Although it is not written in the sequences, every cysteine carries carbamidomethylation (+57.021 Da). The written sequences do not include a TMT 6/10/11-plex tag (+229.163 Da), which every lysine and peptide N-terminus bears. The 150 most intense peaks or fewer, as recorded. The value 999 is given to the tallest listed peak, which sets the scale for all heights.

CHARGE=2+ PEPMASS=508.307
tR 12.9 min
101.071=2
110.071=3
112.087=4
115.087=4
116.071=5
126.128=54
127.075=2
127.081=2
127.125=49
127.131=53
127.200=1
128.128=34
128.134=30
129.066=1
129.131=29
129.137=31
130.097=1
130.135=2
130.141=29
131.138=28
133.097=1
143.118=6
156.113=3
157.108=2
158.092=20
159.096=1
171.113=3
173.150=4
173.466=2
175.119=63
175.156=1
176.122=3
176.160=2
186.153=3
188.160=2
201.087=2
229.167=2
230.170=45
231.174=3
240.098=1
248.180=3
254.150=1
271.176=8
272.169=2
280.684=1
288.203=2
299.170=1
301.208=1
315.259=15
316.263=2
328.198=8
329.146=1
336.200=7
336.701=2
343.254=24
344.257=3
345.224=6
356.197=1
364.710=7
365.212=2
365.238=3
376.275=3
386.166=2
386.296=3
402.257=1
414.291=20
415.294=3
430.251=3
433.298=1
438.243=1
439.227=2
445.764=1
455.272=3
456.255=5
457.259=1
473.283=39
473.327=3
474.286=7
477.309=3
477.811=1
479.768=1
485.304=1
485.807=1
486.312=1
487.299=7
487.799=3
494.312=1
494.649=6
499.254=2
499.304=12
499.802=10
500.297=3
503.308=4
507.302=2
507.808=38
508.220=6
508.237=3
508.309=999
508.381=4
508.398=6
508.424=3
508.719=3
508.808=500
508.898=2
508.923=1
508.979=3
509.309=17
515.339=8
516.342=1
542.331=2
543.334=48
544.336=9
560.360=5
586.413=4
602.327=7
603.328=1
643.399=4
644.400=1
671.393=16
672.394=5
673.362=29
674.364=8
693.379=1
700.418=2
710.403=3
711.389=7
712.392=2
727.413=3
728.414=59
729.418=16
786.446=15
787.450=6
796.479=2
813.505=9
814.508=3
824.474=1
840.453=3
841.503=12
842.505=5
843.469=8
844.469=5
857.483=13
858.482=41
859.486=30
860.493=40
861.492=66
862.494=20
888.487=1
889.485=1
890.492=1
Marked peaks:
175.119 → y1
288.203 → y2
345.224 → y3
473.283 → y4
602.327 → y5
673.362 → y6
343.254 → b1
414.291 → b2
543.334 → b3
671.393 → b4
728.414 → b5
841.503 → b6
157.108 → y1-18
158.092 → y1-17
271.176 → y2-17
328.198 → y3-17
455.272 → y4-18
456.255 → y4-17
710.403 → b5-18
711.389 → b5-17
824.474 → b6-17
315.259 → a1
386.296 → a2
515.339 → a3
643.399 → a4
700.418 → a5
813.505 → a6
499.304 → precursor-18^2
508.309 → precursor^2
143.118 → int(GI-28)
171.113 → int(GI)
201.087 → int(AE)
299.170 → int(QGI)
329.146 → int(AEQ)
386.166 → int(AEQG)
101.071 → Imm-Q
112.087 → Imm-R-17
230.170 → tag ion
126.128 → reporter
127.125 → reporter
127.131 → reporter
128.128 → reporter
128.134 → reporter
129.131 → reporter
129.137 → reporter
130.135 → reporter
130.141 → reporter
131.138 → reporter
159.096 → y1-17 isotope
176.122 → y1 isotope
231.174 → tag ion isotope
316.263 → a1 isotope
344.257 → b1 isotope
415.294 → b2 isotope
457.259 → y4-17 isotope
474.286 → y4 isotope
499.802 → precursor-18^2 isotope
516.342 → a3 isotope
544.336 → b3 isotope
603.328 → y5 isotope
644.400 → a4 isotope
672.394 → b4 isotope
674.364 → y6 isotope
712.392 → b5-17 isotope
729.418 → b5 isotope
814.508 → a6 isotope
842.505 → b6 isotope
Assignment: LAEQGIR
Reliability: 99%
Modifications: only the fixed ones
Formula: C41[13C]4H79N12[15N]O13
Intensity explained: 66%
Cleavages seen: 6 of 6
From protein: Putative mitochondrial carrier protein (CTHT_0008520, G0S028)
Residues: 197-203
Organism: Chaetomium thermophilum
Neutral mass: 1014.599 Da
Order taken from the database: none

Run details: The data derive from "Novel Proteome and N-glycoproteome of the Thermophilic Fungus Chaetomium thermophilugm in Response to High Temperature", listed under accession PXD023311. Sample: Thermochaetoides thermophila. Recorded for this sample: strain: CGMCC 3.17990; material: mycelium; medium: CCM medium; time: 3 days growth; temperature: 30, 50 and 55 °C mixed in one TMT set; fraction: 1. Enzyme used for proteolysis: trypsin. Spectra were recorded on Q Exactive Plus using HCD fragmentation.